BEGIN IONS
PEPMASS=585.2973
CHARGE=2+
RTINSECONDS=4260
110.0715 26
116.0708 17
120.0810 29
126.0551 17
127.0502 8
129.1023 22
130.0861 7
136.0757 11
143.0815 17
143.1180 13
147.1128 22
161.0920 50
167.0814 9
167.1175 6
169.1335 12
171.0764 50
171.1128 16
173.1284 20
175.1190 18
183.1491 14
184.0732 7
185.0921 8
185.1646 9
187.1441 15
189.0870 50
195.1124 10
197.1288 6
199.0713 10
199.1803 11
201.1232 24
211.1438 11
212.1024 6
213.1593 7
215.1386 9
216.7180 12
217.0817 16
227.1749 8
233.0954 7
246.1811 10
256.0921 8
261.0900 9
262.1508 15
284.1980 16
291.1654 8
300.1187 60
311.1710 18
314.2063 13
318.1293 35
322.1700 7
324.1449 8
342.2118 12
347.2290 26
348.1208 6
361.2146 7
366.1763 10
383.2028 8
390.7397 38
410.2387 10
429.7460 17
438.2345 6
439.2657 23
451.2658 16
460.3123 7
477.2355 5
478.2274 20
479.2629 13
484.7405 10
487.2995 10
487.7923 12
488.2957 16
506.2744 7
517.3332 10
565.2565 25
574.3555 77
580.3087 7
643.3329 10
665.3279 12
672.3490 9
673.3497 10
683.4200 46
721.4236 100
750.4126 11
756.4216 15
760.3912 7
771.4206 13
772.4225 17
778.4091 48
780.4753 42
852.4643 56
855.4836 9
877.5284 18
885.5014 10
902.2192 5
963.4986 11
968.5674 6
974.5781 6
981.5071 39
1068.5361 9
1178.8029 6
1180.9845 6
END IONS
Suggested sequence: TSEMFGGLTVK
Reliability: 99%
Theoretical neutral mass: 1168.5798 Da | Mass error: +0.2 ppm | Explained intensity: 40% | Bond coverage: 10 of 10 | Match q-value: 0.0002 | Protein: Nuclear pore complex, Nup214/CAN component (A0A0F7SVL6) | Protein positions: 1033-1043 | Neutral mass: 1168.580 Da
Marked peaks: 120.0810 = immonium F | 129.1023 = y1-H2O | 130.0861 = y1-NH3 | 147.1128 = y1 | 161.0920 = a2 | 171.0764 = b2-H2O | 189.0870 = b2 | 246.1811 = y2 | 300.1187 = b3-H2O | 314.2063 = LTV internal | 318.1293 = b3 | 347.2290 = y3 | 348.1208 = SEM internal | 361.2146 = y7^2 | 460.3123 = y4 | 517.3332 = y5 | 574.3555 = y6 | 721.4236 = y7 | 852.4643 = y8 | 963.4986 = y9-H2O | 981.5071 = y9 | 1068.5361 = y10

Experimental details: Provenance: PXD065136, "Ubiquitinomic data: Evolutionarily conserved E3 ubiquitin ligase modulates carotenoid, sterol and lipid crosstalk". Organism: Phaffia rhodozyma. Sample details: strain: CBS 6938; material: cells; time: 12 h culture; extract: K-ε-GG ubiquitin remnant peptide enrichment. Proteins were digested with trypsin. Setup: Q Exactive HF-X, HCD.